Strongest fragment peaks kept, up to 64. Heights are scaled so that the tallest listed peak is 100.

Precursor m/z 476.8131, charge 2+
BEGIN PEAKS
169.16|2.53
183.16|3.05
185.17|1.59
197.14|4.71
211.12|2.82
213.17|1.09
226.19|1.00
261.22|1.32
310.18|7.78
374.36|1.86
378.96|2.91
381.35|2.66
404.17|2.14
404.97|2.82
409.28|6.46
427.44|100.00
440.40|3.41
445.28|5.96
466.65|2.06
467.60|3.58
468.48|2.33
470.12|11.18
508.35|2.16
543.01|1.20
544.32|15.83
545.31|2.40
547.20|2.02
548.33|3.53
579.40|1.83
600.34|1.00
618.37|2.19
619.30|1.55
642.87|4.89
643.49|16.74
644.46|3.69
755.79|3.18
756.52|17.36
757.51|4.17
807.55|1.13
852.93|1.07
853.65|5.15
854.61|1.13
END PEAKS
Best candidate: VPIVVAINK (almost certain, 99%)
Mods: none
Molecular formula: C45H81N11O11
Calculated monoisotopic mass: 951.6117 Da
Measured neutral mass: 951.612 Da
Order not fixed by the main ion series: I7-K9
Peaks accounted for:
BEGIN PEAKS
169.16|2.53 = a2+
183.16|3.05 = none
185.17|1.59 = none
197.14|4.71 = b2+
211.12|2.82 = none
213.17|1.09 = none
226.19|1.00 = none
261.22|1.32 = none
310.18|7.78 = b3+
374.36|1.86 = none
378.96|2.91 = y7++
381.35|2.66 = a4+
404.17|2.14 = none
404.97|2.82 = none
409.28|6.46 = b4+
427.44|100.00 = y8++
440.40|3.41 = none
445.28|5.96 = y4+
466.65|2.06 = none
467.60|3.58 = none
468.48|2.33 = none
470.12|11.18 = none
508.35|2.16 = b5+
543.01|1.20 = none
544.32|15.83 = y5+
545.31|2.40 = y5+ isotope
547.20|2.02 = none
548.33|3.53 = none
579.40|1.83 = b6+
600.34|1.00 = none
618.37|2.19 = none
619.30|1.55 = none
642.87|4.89 = none
643.49|16.74 = y6+
644.46|3.69 = y6+ isotope
755.79|3.18 = none
756.52|17.36 = y7+
757.51|4.17 = y7+ isotope
807.55|1.13 = none
852.93|1.07 = none
853.65|5.15 = y8+
854.61|1.13 = y8+ isotope
END PEAKS

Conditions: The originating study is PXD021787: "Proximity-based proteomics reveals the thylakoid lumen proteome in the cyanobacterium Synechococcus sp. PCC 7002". The study's record names Synechococcus sp. and Picosynechococcus sp. PCC 7002. APEX2 proximity labelling was used to map the thylakoid lumen proteome of the cyanobacterium Synechococcus sp. PCC 7002. Biotinylated proteins from cells expressing lumen-targeted PsbU-APEX2 were compared with those from cells expressing cytoplasmic GFP-APEX2 (two independent samples each) by label-free proteomics. Conditions of this sample: strain: PCC 7002; material: cells; medium: A+ medium, 37 °C, continuous light; treatment: biotin-phenol 2.5 mM 30 min then H2O2 10 mM 1 min (APEX2 labelling); extract: streptavidin enrichment of biotinylated proteins, on-bead trypsin digest. Enzymatic digestion was performed using trypsin. These spectra were measured on Q Exactive HF-X. MS2 resolution: low (0.5 m/z tolerance).